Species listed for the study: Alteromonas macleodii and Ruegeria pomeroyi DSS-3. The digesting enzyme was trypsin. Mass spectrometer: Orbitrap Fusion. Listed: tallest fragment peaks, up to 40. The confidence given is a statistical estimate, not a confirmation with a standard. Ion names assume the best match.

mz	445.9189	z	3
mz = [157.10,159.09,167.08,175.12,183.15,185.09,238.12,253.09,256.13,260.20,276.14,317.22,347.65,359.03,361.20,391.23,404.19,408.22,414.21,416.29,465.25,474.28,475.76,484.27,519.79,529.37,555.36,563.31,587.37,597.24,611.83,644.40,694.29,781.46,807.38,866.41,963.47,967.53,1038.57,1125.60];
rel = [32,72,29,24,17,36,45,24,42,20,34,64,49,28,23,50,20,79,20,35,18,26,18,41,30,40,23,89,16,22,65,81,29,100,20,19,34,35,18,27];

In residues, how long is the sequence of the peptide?
It has 12 residues.

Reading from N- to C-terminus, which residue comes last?
Lysine, written K.

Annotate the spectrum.
260.20 y2 +LK | 317.22 y3 +G | 416.29 y4 +V | 529.37 y5 +L | 644.40 y6 +D | 781.46 y7 +H | 391.23 y7++ | 967.53 y8 +W | 484.27 y8++ | 1038.57 y9 +A | 519.79 y9++ | 1125.60 y10 +S | 563.31 y10++ | 611.83 y11++ +P | 408.22 y11+++ | 807.38 b7 | 404.19 b7++ | 475.76 y8-NH3++ | 183.15 a2 | 157.10 int(VG) | 167.08 int(PS-H2O) | 185.09 int(PS) | 238.12 int(PSA-H2O) | 253.09 int(HD) | 256.13 int(PSA) | 465.25 int(HDLV) | 694.29 int(PSAWHD) | 159.09 Imm-W

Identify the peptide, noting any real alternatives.
  IPSAWHDLVGLK: confident